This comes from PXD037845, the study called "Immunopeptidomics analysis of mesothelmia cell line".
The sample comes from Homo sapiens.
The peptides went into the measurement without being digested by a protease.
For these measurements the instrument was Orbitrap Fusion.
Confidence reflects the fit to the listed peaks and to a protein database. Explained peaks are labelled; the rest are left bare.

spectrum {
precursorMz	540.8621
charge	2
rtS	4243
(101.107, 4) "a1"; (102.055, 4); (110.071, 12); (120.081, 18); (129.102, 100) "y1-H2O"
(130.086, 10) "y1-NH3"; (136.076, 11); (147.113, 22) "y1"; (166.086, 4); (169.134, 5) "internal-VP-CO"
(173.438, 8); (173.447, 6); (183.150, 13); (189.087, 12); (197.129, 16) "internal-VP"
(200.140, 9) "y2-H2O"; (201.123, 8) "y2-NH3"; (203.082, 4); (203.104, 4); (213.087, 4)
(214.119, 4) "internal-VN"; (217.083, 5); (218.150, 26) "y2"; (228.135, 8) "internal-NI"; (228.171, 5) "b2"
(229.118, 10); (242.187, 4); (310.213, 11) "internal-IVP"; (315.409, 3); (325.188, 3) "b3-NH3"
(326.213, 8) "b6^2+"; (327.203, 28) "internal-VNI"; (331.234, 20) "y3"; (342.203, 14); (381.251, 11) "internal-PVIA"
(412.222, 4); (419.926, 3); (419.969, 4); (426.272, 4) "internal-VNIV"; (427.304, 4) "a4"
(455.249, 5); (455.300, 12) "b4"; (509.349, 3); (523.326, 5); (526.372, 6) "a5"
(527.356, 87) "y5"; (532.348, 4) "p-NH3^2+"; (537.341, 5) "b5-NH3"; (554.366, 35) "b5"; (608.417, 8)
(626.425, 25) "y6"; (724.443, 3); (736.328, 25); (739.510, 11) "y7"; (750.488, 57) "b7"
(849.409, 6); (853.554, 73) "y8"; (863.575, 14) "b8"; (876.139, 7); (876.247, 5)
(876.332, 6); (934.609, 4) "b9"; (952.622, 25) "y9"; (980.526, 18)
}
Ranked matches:
  KVNIVPVIAK | 99%
Calculated mass: 1079.7067 Da
Intensity explained: 74%
Bonds covered: 9 of 9
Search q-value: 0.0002
Source protein: Septin-2 (SEPTIN2, Q15019)
Position in protein: 174-183
Measured neutral mass: 1079.710 Da
Order not fixed by the main ion series: none